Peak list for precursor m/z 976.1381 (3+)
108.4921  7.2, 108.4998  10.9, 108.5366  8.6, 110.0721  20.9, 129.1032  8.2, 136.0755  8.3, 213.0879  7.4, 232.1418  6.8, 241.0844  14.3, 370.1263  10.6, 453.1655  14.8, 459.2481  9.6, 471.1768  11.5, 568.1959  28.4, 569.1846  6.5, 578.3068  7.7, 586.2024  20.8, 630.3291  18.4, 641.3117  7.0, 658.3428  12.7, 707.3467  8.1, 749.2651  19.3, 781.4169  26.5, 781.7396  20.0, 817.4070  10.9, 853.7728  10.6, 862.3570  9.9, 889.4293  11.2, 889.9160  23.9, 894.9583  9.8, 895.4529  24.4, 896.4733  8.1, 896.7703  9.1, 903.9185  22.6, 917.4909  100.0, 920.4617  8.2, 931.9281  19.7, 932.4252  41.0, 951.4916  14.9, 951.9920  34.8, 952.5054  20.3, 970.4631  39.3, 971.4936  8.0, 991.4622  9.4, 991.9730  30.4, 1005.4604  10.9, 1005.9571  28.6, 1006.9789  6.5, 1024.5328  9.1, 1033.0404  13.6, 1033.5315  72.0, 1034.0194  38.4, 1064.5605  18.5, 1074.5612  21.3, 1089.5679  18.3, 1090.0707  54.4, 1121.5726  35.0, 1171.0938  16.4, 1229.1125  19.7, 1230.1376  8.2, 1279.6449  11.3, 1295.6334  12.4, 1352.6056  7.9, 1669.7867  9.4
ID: [Gln->pyro-Glu]-QEETDYLYLRGPYGHGFPLEQFAGR
Probability correct: 0.99
Molecular formula: C135H188N34O40
Precursor mass error: +6.9 ppm
Bond coverage: 15 of 24
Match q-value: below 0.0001
Protein's organism: Acididesulfobacillus acetoxydans
Peak labels:
232.1418 → y2
578.3068 → y5
707.3467 → y6
917.4909 → y8
459.2481 → y8²⁺
1064.5605 → y9
1121.5726 → y10
658.3428 → y12²⁺
894.9583 → y16²⁺
951.4916 → y17²⁺
1033.0404 → y18²⁺
1089.5679 → y19²⁺
1171.0938 → y20²⁺
241.0844 → b2
370.1263 → b3
471.1768 → b4
586.2024 → b5
749.2651 → b6
862.3570 → b7
931.9281 → b16²⁺
1005.4604 → b17²⁺
1024.5328 → y18-NH3²⁺
453.1655 → b4-H2O
568.1959 → b5-H2O
569.1846 → b5-NH3
213.0879 → a2
970.4631 → precursor-NH3³⁺
110.0721 → immonium H
136.0755 → immonium Y
932.4252 → b16²⁺ isotope

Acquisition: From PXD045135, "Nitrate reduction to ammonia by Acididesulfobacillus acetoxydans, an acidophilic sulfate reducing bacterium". Sample organism: Acididesulfobacillus acetoxydans. The sample: strain: DSM 29876; material: cells; medium: anoxic basal medium with glycerol and yeast extract; time: mid-exponential phase; treatment: nitrate as electron acceptor (20 mM nitrate). Protease: trypsin. MS instrument: Orbitrap Exploris 480 | fragmentation: HCD.